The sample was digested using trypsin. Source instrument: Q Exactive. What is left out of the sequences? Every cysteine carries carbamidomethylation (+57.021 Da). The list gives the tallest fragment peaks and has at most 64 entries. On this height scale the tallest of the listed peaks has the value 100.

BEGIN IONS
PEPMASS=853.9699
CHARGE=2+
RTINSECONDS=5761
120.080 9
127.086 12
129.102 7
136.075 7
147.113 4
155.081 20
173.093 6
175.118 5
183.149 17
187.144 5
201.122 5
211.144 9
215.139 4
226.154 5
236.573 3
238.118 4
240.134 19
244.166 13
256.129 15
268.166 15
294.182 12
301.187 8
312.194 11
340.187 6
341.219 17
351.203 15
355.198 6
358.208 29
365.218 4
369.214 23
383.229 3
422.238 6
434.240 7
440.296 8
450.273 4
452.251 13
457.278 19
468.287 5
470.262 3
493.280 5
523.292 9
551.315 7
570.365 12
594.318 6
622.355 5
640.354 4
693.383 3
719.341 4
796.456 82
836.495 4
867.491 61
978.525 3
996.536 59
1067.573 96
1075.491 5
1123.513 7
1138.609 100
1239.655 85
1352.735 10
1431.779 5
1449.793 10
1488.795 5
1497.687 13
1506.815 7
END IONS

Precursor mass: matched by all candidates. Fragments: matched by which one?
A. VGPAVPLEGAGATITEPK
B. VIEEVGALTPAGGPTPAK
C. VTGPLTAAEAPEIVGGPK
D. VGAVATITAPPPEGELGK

The peptide is VTGPLTAAEAPEIVGGPK (C). Count the b and y ions that match: 2 for A, 1 for B, 18 for C and 1 for D.

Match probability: 99%
Assignments: 1138.609: y12, 1067.573: y11, 1239.655: y13, 796.456: y8, 867.491: y9, 996.536: y10, 358.208: y4, 369.214: int TGPL, 155.081: int GP, 457.278: y5, 240.134: b3-H2O, 183.149: int PL-CO, 268.166: int GPL, 256.129: int TGP, 244.166: y2, 127.086: int GP-CO, 570.365: y6, 294.182: int PLT-H2O, 312.194: int PLT, 1352.735: y14, 1449.793: y15, 211.144: int PL, 301.187: y3, 551.315: b6-H2O, 1506.815: y16, 129.102: y1-H2O, 340.187: int PEI, 173.093: int TA, 355.198: b4, 1431.779: y15-H2O, 622.355: b7-H2O, 187.144: int LT-CO, 1488.795: y16-H2O, 201.122: b2, 226.154: y2-H2O, 468.287: b5, 215.139: int LT, 238.118: int TGP-H2O, 450.273: b5-H2O, 147.113: y1, 383.229: int PLTA, 978.525: y10-H2O